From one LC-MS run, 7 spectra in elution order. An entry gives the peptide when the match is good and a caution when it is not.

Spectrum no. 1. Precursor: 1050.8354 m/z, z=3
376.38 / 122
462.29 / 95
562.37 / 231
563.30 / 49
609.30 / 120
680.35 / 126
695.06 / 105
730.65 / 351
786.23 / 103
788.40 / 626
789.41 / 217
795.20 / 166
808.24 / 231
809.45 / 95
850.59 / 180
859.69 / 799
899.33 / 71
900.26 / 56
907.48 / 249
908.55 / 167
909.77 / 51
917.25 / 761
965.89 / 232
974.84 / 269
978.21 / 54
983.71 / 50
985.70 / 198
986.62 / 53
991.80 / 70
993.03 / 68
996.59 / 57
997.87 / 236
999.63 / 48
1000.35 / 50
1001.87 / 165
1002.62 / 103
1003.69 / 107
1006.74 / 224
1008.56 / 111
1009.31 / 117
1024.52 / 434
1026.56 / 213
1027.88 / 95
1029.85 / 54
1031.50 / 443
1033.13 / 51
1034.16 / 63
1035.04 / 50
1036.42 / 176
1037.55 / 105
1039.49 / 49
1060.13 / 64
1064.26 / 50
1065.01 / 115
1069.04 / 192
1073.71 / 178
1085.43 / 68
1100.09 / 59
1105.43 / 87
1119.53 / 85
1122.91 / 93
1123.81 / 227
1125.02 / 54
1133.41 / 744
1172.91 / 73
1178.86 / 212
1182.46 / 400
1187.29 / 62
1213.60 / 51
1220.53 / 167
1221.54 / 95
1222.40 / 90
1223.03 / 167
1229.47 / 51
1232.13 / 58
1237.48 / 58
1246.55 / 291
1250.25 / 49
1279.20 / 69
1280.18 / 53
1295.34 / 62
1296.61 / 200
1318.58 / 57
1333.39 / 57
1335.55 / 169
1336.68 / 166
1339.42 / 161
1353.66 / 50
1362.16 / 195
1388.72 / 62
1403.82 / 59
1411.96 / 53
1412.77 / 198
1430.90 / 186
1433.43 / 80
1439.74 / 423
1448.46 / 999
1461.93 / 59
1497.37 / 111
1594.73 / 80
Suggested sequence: [TMT6plex]-TMFAQVES[Phospho]DDEEAK[TMT6plex]NEPEWK[TMT6plex] - 0.99
Chemical formula: C126[13C]12H212N28[15N]3O48PS | Precursor mass error: -0.9 ppm | Organism: Homo sapiens
Peaks accounted for: 376.38 -> y1, 562.37 -> y2, 788.40 -> y4, 1031.50 -> y6, 1388.72 -> y7, 695.06 -> y7++, 730.65 -> y8++, 795.20 -> y9++, 859.69 -> y10++, 917.25 -> y11++, 974.84 -> y12++, 462.29 -> b2, 609.30 -> b3, 680.35 -> b4, 808.24 -> b5, 907.48 -> b6, 1036.42 -> b7, 1318.58 -> b9, 1433.43 -> b10, 1182.46 -> b16++, 850.59 -> y10-H2O++, 1073.71 -> y14-H3PO4++, 1187.29 -> y16-H3PO4++, 1105.43 -> b8-H3PO4, 1220.53 -> b9-H3PO4, 1335.55 -> b10-H3PO4, 1133.41 -> b16-H3PO4++, 1246.55 -> b18-H3PO4++, 1339.42 -> b19-H3PO4++, 1122.91 -> y14++ or y15-H3PO4++, 563.30 -> y2 isotope, 789.41 -> y4 isotope, 908.55 -> b6 isotope, 1037.55 -> b7 isotope, 1221.54 -> b9-H3PO4 isotope, 1336.68 -> b10-H3PO4 isotope

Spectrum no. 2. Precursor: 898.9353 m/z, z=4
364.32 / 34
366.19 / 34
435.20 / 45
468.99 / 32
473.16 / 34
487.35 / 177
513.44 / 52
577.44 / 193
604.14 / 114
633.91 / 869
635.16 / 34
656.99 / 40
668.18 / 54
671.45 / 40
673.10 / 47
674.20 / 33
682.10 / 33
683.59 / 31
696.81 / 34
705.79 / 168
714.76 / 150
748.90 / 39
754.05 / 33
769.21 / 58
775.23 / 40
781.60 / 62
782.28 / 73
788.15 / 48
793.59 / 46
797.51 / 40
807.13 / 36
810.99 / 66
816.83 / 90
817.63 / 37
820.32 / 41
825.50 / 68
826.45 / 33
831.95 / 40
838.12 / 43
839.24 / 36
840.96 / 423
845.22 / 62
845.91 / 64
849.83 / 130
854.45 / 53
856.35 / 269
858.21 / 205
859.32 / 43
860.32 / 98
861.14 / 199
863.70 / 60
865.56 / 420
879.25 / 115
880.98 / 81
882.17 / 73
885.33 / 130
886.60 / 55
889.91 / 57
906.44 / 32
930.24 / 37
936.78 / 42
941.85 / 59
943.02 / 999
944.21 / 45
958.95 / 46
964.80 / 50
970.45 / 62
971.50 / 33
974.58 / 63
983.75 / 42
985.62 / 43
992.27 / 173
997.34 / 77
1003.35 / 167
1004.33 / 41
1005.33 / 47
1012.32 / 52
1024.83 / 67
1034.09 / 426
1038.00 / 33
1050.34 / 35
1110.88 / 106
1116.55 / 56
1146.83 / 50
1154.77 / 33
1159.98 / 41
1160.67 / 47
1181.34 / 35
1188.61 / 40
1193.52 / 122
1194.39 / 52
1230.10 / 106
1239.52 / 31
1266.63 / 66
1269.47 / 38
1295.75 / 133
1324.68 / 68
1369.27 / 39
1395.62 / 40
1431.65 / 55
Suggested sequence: [TMT6plex]-RVVLGDGVQLPPGDYSTT[Phospho]PGGTLFSTT[Phospho]PGGTR - 0.65; alternatively [TMT6plex]-RVVLGDGVQLPPGDYST[Phospho]TPGGTLFSTT[Phospho]PGGTR - 0.10; alternatively [TMT6plex]-RVVLGDGVQLPPGDYS[Phospho]TTPGGTLFSTT[Phospho]PGGTR - 0.10
Organism: Homo sapiens
Peaks accounted for for the leading candidate: 487.35 -> y5, 668.18 -> y6, 769.21 -> y7, 856.35 -> y8, 1003.35 -> y9, 1116.55 -> y10, 714.76 -> y14++, 577.44 -> b9++, 1266.63 -> b10, 633.91 -> b10++, 816.83 -> b14++, 1295.75 -> b23++, 671.45 -> y7-H3PO4, 1034.09 -> b18-H3PO4++, 1230.10 -> b22-H2O++, 1004.33 -> y9 isotope

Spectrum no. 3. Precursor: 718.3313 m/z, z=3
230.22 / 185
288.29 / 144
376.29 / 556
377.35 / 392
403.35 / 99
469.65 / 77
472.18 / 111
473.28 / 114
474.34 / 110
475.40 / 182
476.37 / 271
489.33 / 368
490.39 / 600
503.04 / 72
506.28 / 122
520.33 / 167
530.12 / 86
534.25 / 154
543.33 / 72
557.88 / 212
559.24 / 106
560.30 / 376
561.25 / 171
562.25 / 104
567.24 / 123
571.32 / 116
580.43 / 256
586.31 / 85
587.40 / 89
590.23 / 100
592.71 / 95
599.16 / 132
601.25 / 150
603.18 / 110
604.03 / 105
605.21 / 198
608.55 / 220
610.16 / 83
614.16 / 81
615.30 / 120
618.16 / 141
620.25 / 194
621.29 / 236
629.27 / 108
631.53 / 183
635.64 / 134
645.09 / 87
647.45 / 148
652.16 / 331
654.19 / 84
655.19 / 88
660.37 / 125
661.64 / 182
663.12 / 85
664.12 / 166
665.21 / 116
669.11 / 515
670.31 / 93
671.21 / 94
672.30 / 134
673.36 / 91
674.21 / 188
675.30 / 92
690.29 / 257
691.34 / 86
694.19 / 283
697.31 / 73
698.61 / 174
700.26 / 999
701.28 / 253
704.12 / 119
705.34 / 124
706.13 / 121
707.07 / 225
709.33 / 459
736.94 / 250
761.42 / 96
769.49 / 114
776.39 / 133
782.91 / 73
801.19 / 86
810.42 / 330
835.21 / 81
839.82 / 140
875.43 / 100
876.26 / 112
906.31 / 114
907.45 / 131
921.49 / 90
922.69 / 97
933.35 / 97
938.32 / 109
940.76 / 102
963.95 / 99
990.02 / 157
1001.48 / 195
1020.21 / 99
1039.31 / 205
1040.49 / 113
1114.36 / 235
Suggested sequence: [TMT6plex]-MLSSS[Phospho]DAITQEFMDLR - 0.45; alternatively [TMT6plex]-MLSS[Phospho]SDAITQEFMDLR - 0.30; alternatively [TMT6plex]-MLS[Phospho]SSDAITQEFMDLR - 0.10
Organism: Homo sapiens
Peaks accounted for for the leading candidate: 288.29 -> y2, 403.35 -> y3, 534.25 -> y4, 938.32 -> y7, 469.65 -> y7++, 1039.31 -> y8, 520.33 -> y8++, 1001.48 -> b7, 1114.36 -> b8, 557.88 -> b8++, 672.30 -> b10++, 736.94 -> b11++, 933.35 -> b14++, 990.02 -> b15++, 543.33 -> b3-H2O, 559.24 -> b9-H3PO4++, 761.42 -> b12-H3PO4++, 810.42 -> y6 or b12++, 1040.49 -> y8 isotope

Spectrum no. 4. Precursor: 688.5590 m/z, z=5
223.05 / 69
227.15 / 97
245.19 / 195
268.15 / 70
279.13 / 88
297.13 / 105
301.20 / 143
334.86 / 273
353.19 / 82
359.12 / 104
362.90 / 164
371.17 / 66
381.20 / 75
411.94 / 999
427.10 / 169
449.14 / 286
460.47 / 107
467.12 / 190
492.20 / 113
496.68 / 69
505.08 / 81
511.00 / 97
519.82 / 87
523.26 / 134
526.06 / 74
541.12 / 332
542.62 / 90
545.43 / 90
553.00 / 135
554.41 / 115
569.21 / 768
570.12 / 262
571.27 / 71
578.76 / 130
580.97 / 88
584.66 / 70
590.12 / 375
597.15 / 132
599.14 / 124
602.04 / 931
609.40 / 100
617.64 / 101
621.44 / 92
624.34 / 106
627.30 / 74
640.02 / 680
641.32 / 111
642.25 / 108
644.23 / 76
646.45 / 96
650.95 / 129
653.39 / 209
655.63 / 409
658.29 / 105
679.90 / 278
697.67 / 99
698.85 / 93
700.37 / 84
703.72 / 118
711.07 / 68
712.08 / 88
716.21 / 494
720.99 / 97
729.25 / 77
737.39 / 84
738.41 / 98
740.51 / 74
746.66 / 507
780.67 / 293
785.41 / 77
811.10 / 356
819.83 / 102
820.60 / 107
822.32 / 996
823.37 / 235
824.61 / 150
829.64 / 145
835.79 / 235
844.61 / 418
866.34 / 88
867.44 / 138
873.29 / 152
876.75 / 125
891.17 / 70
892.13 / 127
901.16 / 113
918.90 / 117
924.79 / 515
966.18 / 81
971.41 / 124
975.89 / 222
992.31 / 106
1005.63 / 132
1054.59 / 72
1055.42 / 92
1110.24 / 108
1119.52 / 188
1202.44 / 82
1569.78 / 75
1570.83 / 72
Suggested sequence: [TMT6plex]-GPGQVPTATSALSLELQEVEPLGLPQAS[Phospho]PSR - 0.95
Chemical formula: C144[13C]4H246N38[15N]O52P | Precursor mass error: -1.7 ppm | Organism: Homo sapiens
Peaks accounted for: 359.12 -> y3, 526.06 -> y4, 597.15 -> y5, 822.32 -> y7, 411.94 -> y7++, 992.31 -> y9, 496.68 -> y9++, 1202.44 -> y11, 602.04 -> y11++, 716.21 -> y13++, 780.67 -> y14++, 844.61 -> y15++, 901.16 -> y16++, 569.21 -> b4, 866.34 -> b7, 655.63 -> b12++, 819.83 -> b15++, 876.75 -> b16++, 1054.59 -> b19++, 245.19 -> y2-NH3, 627.30 -> y6-H3PO4, 811.10 -> b15-H2O++, 1110.24 -> b20-H2O++, 570.12 -> b4 isotope, 823.37 -> y7 isotope

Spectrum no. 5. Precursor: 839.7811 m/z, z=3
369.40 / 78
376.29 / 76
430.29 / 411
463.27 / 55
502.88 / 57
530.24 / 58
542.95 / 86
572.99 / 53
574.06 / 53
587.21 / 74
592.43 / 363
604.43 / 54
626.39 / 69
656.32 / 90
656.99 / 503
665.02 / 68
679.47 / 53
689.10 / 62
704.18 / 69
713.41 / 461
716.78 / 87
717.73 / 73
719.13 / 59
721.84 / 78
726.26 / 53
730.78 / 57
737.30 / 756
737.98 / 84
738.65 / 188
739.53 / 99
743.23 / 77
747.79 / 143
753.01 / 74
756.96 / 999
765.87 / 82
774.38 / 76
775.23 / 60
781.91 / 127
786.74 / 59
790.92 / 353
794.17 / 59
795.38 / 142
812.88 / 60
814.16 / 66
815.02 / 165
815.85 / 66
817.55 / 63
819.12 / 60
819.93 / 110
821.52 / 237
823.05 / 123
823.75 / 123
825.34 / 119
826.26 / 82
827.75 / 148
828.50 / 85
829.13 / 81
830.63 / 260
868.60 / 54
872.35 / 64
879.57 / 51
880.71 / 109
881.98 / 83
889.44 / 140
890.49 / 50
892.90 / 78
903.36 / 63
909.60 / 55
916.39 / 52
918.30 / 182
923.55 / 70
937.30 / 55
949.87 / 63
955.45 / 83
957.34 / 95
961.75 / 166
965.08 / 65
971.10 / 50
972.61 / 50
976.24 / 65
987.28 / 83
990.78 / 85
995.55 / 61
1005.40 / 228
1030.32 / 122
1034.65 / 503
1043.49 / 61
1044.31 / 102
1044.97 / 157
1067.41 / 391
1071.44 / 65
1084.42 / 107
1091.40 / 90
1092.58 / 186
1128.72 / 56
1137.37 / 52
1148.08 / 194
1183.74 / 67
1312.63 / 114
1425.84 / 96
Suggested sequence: [TMT6plex]-VALLLSEEVELSST[Phospho]PPLPASR - 0.85; alternatively [TMT6plex]-VALLLSEEVELSS[Phospho]TPPLPASR - 0.10
Chemical formula: C106[13C]4H187N25[15N]O38P | Precursor mass error: -5.0 ppm | Organism: Homo sapiens
Peaks accounted for for the leading candidate: 430.29 -> y4, 737.30 -> y7, 918.30 -> y8, 1005.40 -> y9, 1092.58 -> y10, 781.91 -> y14++, 626.39 -> b4, 955.45 -> b7, 1183.74 -> b9, 592.43 -> b9++, 1312.63 -> b10, 656.99 -> b10++, 1425.84 -> b11, 713.41 -> b11++, 756.96 -> b12++, 1044.97 -> b17++, 1128.72 -> b19++, 995.55 -> b17-H3PO4++

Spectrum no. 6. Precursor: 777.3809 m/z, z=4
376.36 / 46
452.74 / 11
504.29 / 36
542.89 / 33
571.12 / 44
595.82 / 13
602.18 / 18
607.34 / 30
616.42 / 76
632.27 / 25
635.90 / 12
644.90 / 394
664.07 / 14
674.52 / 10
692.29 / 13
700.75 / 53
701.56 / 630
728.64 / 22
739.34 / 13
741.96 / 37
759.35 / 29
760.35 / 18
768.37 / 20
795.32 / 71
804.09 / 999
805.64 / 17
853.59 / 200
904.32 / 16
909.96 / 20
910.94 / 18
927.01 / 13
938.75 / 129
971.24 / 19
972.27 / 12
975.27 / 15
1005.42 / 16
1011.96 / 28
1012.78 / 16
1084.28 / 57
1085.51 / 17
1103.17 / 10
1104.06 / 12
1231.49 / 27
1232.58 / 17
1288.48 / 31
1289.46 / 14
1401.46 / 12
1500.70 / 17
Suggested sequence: [TMT6plex]-SES[Phospho]NEDLFGLVPFDEITGSQQQK[TMT6plex] - 0.60; alternatively [TMT6plex]-S[Phospho]ESNEDLFGLVPFDEITGSQQQK[TMT6plex] - 0.40
Organism: Homo sapiens
Peaks accounted for for the leading candidate: 376.36 -> y1, 504.29 -> y2, 632.27 -> y3, 804.09 -> y12++, 853.59 -> y13++, 938.75 -> y15++, 1011.96 -> y16++, 1084.28 -> b7, 542.89 -> b7++, 1231.49 -> b8, 616.42 -> b8++, 1288.48 -> b9, 644.90 -> b9++, 741.96 -> b11-H2O++, 701.56 -> b10++ or b11-H3PO4++, 1232.58 -> b8 isotope, 1289.46 -> b9 isotope

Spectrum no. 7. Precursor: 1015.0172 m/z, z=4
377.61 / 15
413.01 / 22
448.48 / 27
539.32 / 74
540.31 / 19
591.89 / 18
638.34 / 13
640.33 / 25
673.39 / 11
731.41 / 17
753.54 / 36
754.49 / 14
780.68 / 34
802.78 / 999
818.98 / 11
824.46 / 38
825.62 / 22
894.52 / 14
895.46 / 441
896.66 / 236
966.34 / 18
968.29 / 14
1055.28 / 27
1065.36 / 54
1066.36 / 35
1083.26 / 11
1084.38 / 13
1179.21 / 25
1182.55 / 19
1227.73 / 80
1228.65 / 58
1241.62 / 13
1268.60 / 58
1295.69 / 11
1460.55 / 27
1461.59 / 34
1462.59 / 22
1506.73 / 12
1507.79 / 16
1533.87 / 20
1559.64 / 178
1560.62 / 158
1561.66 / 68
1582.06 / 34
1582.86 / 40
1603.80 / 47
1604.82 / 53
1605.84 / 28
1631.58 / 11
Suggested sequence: [TMT6plex]-TPLVLAAPPPDS[Phospho]PPAEDVYDVPPPAPDLYDVPPGLR - 0.80; alternatively [TMT6plex]-TPLVLAAPPPDSPPAEDVY[Phospho]DVPPPAPDLYDVPPGLR - 0.10
Organism: Homo sapiens
Peaks accounted for for the leading candidate: 539.32 -> y5, 802.78 -> y15++, 1582.06 -> y29++, 640.33 -> b4, 824.46 -> b6, 895.46 -> b7, 540.31 -> y5 isotope, 825.62 -> b6 isotope

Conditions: Origin (species): Homo sapiens. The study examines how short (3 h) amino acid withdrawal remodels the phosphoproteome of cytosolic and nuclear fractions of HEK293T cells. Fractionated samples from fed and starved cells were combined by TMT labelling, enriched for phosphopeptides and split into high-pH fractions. Sample details: strain: HEK293T; material: cells; extract: phosphopeptide enrichment (Fe-NTA); fraction: 6. The enzyme used for digestion was trypsin. These are CID spectra acquired on Orbitrap Fusion Lumos. Fragment m/z values are accurate only to about 0.5.